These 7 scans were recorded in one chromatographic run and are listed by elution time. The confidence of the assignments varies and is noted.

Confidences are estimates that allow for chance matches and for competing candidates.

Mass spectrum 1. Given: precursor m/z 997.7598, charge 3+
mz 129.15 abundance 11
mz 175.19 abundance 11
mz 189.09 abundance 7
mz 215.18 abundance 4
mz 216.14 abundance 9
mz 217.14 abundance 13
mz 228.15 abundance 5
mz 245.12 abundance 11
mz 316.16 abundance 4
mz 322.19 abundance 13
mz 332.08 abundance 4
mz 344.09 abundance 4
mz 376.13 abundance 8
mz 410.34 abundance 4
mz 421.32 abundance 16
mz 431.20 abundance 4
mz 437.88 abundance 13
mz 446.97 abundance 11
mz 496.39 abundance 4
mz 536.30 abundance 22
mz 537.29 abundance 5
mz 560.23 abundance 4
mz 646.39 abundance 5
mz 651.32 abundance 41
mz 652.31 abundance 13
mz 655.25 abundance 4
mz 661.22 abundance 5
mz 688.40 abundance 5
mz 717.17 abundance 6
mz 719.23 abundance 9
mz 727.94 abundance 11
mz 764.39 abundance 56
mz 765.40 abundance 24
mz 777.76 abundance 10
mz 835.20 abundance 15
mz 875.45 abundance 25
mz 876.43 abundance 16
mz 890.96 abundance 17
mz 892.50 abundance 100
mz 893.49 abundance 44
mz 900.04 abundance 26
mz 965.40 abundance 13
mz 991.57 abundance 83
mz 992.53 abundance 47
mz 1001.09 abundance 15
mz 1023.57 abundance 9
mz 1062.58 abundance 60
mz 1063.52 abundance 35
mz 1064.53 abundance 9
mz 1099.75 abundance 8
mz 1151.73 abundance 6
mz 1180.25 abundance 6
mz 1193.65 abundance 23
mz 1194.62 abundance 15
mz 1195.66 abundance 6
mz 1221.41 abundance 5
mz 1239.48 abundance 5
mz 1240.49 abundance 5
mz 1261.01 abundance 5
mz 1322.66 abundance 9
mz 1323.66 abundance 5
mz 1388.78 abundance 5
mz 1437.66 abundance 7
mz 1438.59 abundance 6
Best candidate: SECSQASCTE[-18.0106]SKSEVDEM[+15.9949]AVQLDDVFR (30%); or SECSQASCT[-18.0106]ESKSEVDEM[+15.9949]AVQLDDVFR (25%); or SECSQAS[-18.0106]CTESKSEVDEM[+15.9949]AVQLDDVFR (25%)
Peak identities (top candidate):
* 175.19 = y1
* 322.19 = y2
* 421.32 = y3
* 536.30 = y4
* 651.32 = y5
* 764.39 = y6
* 892.50 = y7
* 446.97 = y7++
* 991.57 = y8
* 496.39 = y8++
* 1062.58 = y9
* 1193.65 = y21++
* 217.14 = b2
* 965.40 = b18++
* 1001.09 = b19++
* 875.45 = y7-NH3
* 189.09 = a2
* 537.29 = y4 M+1
* 652.31 = y5 M+1
* 765.40 = y6 M+1
* 876.43 = y7-NH3 M+1
* 893.49 = y7 M+1
* 1063.52 = y9 M+1

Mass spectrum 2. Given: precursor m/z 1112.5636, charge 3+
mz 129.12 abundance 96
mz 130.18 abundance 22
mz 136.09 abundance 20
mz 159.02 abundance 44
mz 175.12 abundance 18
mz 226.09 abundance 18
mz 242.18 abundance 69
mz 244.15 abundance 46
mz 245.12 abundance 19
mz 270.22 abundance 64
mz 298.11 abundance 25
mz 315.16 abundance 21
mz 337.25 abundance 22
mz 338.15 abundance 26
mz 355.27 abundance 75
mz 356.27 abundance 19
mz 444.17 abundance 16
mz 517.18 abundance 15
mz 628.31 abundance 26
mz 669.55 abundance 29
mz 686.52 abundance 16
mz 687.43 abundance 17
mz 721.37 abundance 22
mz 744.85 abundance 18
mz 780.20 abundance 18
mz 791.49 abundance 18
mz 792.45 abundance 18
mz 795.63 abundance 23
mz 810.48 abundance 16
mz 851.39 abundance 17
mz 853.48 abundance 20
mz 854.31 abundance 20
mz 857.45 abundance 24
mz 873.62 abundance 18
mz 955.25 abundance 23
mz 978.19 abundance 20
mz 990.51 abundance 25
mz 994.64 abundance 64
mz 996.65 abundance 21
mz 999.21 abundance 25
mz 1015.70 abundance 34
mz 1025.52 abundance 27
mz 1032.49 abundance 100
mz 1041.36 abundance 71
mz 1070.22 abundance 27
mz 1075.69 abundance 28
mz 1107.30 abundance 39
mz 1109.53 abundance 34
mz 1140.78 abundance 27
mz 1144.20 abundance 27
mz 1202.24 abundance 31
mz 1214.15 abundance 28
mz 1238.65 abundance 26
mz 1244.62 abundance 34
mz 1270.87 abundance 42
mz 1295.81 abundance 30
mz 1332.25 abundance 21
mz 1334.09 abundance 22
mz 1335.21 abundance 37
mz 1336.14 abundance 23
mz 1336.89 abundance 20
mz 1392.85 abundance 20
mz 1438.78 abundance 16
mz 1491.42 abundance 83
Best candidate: IKLPTLEDNAFNSWFWKENEESIVEAPK with an M+1 precursor (80%); or IKLPTLEDN[+0.9840]AFNSWFWKENEESIVEAPK (10%)
Species: Mus musculus
Peak identities (top candidate):
* 244.15 = y2
* 315.16 = y3
* 444.17 = y4
* 1244.62 = y11
* 780.20 = y13++
* 853.48 = y14++
* 1270.87 = y21++
* 1335.21 = y22++
* 242.18 = b2
* 355.27 = b3
* 795.63 = b7
* 129.12 = y1-H2O
* 226.09 = y2-H2O
* 298.11 = y3-NH3
* 337.25 = b3-H2O
* 338.15 = b3-NH3
* 996.65 = a9
* 159.02 = imm. W
* 356.27 = b3 M+1

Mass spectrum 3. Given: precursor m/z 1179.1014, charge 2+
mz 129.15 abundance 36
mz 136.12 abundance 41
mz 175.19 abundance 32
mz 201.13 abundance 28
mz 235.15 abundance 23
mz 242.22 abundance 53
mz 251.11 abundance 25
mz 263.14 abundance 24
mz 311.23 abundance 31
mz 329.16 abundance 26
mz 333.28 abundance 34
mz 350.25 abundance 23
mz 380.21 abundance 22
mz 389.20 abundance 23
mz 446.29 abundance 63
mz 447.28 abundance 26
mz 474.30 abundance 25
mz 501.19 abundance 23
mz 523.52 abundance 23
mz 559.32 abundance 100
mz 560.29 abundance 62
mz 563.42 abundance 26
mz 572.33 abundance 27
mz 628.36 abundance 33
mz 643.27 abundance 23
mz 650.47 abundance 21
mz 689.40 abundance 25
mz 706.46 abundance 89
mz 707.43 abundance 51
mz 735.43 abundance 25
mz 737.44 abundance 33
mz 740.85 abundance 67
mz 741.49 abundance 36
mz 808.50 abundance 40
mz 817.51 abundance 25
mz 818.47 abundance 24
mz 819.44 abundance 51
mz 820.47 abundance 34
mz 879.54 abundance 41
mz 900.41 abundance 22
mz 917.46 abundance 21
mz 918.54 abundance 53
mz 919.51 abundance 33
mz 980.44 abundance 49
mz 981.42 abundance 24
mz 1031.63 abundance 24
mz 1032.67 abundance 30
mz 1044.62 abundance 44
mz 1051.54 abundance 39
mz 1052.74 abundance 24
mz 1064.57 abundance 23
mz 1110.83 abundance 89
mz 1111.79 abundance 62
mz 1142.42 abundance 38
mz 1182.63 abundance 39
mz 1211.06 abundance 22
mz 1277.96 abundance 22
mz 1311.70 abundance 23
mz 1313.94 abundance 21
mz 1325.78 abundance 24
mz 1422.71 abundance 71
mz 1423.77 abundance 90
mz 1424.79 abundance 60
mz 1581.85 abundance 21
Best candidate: LQSYVN[+0.9840]AGTPMYLVIFPEGTR (45%); or LQSYVNAGTPMYLVIFPEGTR with an M+1 precursor (40%)
Species: Mus musculus
Peak identities (top candidate):
* 175.19 = y1
* 333.28 = y3
* 559.32 = y5
* 819.44 = y7
* 918.54 = y8
* 1031.63 = y9
* 1325.78 = y11
* 1422.71 = y12
* 242.22 = b2
* 329.16 = b3
* 1032.67 = b10
* 311.23 = b3-H2O
* 474.30 = b4-H2O
* 917.46 = b9-H2O
* 563.42 = a5
* 689.40 = y6-NH3 or b6-NH3
* 706.46 = y6 or b6
* 817.51 = b8-NH3 or y15-H2O++
* 136.12 = imm. Y
* 820.47 = y7 M+1
* 919.51 = y8 M+1

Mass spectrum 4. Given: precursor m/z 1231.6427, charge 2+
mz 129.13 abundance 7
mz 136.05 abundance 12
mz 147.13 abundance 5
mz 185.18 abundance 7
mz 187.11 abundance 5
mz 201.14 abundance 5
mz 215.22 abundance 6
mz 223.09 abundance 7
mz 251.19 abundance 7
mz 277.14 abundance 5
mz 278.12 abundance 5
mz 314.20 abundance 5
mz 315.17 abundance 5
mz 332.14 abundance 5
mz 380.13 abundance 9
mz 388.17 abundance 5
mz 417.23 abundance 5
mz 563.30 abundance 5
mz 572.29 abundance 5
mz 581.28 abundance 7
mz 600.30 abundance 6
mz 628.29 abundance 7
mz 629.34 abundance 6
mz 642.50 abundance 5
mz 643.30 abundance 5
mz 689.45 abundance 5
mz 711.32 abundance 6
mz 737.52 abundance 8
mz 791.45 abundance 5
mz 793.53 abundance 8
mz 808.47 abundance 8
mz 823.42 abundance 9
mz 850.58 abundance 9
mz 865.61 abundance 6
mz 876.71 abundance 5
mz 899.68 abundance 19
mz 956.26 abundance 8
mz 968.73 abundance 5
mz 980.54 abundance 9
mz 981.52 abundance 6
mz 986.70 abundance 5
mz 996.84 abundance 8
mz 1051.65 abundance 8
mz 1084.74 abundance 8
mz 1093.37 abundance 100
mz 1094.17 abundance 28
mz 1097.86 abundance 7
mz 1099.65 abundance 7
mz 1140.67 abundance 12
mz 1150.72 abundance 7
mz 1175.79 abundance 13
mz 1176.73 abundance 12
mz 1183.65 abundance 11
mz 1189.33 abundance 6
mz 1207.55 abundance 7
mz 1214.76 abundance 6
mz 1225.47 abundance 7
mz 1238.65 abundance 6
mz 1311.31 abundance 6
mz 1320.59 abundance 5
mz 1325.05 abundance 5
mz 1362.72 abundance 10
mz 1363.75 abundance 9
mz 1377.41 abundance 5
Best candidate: LYPPGDVDEIPDWVHQLVIQK with an M+1 precursor (99%)
Elemental formula: C115H173N27O33
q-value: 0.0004
Species: Mus musculus
Peak identities:
* 147.13 = y1
* 388.17 = y3
* 600.30 = y5
* 865.61 = y7
* 1150.72 = y9
* 1362.72 = y11
* 1093.37 = y19++
* 277.14 = b2
* 1099.65 = b10
* 129.13 = y1-H2O
* 136.05 = imm. Y
* 1363.75 = y11 M+1

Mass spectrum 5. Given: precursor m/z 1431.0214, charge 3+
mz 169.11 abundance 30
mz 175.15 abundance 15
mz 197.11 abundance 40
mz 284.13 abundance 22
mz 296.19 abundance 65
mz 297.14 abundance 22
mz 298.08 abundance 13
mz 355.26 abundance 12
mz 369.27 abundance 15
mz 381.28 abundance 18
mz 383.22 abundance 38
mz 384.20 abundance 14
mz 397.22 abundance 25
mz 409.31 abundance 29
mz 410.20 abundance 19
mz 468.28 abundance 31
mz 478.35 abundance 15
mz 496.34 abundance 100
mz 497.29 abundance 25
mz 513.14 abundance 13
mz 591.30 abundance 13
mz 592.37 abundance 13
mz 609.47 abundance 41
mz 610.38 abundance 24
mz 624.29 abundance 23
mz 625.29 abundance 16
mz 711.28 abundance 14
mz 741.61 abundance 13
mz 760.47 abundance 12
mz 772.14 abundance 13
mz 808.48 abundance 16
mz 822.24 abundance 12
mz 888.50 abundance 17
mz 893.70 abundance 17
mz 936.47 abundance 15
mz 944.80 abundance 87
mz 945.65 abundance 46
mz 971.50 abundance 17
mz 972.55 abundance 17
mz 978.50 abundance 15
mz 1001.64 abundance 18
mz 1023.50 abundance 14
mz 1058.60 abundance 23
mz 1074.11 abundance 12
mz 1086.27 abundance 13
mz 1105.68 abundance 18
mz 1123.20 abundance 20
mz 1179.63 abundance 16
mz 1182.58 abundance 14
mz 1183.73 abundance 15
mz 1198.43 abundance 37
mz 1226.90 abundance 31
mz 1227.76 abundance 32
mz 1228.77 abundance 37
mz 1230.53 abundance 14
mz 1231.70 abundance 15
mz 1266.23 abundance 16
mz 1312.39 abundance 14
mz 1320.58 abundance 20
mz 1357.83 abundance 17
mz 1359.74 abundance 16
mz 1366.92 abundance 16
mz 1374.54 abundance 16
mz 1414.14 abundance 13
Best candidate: ISPVVIPAQCLEEQECVPAIGELSPEGQEWSPYSPGHASR with an M+1 precursor (80%)
Peak identities:
* 175.15 = y1
* 624.29 = y6
* 711.28 = y7
* 971.50 = y9
* 1058.60 = y10
* 936.47 = y17++
* 1086.27 = y20++
* 1226.90 = y23++
* 397.22 = b4
* 496.34 = b5
* 609.47 = b6
* 1366.92 = b26++
* 478.35 = b5-H2O
* 888.50 = b9-NH3
* 1357.83 = b26-H2O++
* 369.27 = a4
* 497.29 = b5 M+1

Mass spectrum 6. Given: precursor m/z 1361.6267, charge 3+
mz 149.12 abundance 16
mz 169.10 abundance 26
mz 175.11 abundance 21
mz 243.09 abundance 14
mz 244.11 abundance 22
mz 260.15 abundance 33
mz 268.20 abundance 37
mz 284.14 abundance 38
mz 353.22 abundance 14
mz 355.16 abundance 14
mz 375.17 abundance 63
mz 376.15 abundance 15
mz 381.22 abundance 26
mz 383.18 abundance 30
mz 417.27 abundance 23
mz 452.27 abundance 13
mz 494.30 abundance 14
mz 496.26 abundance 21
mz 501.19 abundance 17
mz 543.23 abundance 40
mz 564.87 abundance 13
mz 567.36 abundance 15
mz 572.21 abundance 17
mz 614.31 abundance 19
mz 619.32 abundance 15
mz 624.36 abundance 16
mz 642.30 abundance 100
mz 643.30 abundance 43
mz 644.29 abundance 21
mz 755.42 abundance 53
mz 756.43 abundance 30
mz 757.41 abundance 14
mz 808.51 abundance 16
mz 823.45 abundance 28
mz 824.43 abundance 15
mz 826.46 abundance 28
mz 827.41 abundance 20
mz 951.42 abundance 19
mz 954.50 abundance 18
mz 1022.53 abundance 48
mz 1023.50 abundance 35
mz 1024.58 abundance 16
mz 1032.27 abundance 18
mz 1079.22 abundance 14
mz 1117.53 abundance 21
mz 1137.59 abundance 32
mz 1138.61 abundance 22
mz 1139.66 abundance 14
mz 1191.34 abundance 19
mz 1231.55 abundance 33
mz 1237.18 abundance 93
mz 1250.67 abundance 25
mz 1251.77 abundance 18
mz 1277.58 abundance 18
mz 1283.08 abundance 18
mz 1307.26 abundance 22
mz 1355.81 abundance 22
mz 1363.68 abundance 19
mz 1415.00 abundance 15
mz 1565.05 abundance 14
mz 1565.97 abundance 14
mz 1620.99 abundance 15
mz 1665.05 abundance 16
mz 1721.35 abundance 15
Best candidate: no peptide assigned

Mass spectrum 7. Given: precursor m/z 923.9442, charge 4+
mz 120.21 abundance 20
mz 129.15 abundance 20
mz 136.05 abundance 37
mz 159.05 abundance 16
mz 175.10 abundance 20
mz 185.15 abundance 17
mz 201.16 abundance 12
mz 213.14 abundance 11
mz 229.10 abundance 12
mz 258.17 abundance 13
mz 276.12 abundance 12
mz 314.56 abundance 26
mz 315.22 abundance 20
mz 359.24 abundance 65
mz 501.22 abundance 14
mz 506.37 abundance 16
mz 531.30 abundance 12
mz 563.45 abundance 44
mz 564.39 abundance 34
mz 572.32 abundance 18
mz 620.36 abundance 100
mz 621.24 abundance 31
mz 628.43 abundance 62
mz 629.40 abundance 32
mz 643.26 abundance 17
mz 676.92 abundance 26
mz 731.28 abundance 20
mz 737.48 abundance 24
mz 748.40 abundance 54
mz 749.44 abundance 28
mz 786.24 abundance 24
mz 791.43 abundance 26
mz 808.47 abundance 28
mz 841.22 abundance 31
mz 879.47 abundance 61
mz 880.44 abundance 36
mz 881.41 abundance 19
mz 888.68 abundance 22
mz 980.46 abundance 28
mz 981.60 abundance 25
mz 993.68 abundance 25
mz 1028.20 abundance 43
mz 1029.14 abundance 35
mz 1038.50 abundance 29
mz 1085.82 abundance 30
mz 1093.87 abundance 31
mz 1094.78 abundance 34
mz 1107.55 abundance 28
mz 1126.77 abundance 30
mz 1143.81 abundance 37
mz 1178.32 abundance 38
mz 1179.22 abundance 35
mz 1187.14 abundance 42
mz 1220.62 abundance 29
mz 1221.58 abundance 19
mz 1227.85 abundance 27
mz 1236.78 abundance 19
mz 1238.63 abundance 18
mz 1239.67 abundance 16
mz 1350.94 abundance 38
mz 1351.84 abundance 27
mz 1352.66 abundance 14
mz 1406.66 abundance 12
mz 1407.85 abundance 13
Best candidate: MTSHHFEGAQILSQLQCSGMVSVLDLMQGGFPSR with an M+1 precursor (98%)
Elemental formula: C158H251N45O49S4
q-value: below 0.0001
Species: Mus musculus
Peak identities:
* 175.10 = y1
* 359.24 = y3
* 506.37 = y4
* 563.45 = y5
* 620.36 = y6
* 748.40 = y7
* 879.47 = y8
* 1107.55 = y10
* 1220.62 = y11
* 1406.66 = y13
* 229.10 = b4++
* 676.92 = b12++
* 841.22 = b15++
* 1093.87 = b20++
* 1143.81 = b21++
* 1187.14 = b22++
* 1236.78 = b23++
* 1350.94 = b25++
* 980.46 = b9-H2O
* 1178.32 = b22-H2O++
* 120.21 = imm. F
* 621.24 = y6 M+1
* 749.44 = y7 M+1
* 880.44 = y8 M+1

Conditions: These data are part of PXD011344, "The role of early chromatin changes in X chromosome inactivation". Species: Mus musculus. Conditions of this sample: strain: TX1072 female embryonic stem cell line or derived clone; material: embryonic stem cell nuclear extract; extract: anti-FLAG immunoprecipitation, on-bead digest. Enzyme used for proteolysis: trypsin. Spectra were recorded on Orbitrap Fusion using HCD fragmentation. Fragment masses are of low resolution, good to about 0.5 m/z.